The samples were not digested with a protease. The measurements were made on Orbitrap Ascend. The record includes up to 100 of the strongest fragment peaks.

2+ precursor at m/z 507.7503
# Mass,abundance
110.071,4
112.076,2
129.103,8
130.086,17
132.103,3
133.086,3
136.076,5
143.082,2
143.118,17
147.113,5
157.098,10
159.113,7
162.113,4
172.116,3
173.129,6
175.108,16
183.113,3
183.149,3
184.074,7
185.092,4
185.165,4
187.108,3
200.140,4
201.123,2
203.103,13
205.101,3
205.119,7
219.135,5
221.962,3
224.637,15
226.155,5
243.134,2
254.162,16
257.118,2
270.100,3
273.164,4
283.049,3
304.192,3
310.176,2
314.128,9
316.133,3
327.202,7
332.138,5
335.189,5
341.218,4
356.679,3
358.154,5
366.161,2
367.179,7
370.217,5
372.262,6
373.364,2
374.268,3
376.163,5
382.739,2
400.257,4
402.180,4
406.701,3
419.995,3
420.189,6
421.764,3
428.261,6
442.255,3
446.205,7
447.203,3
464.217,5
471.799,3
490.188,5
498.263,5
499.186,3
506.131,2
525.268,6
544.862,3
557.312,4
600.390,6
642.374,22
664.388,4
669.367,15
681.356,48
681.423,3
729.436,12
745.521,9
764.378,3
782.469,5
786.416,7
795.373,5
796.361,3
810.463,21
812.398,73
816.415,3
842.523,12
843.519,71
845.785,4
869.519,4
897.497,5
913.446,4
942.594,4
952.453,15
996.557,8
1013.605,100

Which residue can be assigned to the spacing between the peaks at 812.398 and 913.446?
The gap amounts to 101.048; the matching residue is threonine (T) at residue mass 101.048.

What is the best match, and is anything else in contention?
TTMGVNTYK [almost certain]

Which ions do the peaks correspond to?
147.11: y(1), 310.18: y(2), 525.27: y(4), 681.36: y(6), 812.40: y(7), 406.70: y(7)++, 913.45: y(8), 203.10: b(2), 129.10: y(1)-H2O, 130.09: y(1)-NH3, 795.37: y(7)-NH3, 185.09: b(2)-H2O, 316.13: b(3)-H2O, 175.11: a(2), 402.18: int. MGVN, 136.08: imm Y

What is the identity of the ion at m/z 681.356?
The peak at m/z 681.356 belongs to y(6), i.e. the last 6 residues (GVNTYK), charge 1+.

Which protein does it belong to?
Complement C1r subcomponent (C1R, P00736), residues 391 to 399.

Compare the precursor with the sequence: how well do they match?
The calculated value is m/z 507.7499, and the resulting error is +0.9 ppm.

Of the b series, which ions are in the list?
b2.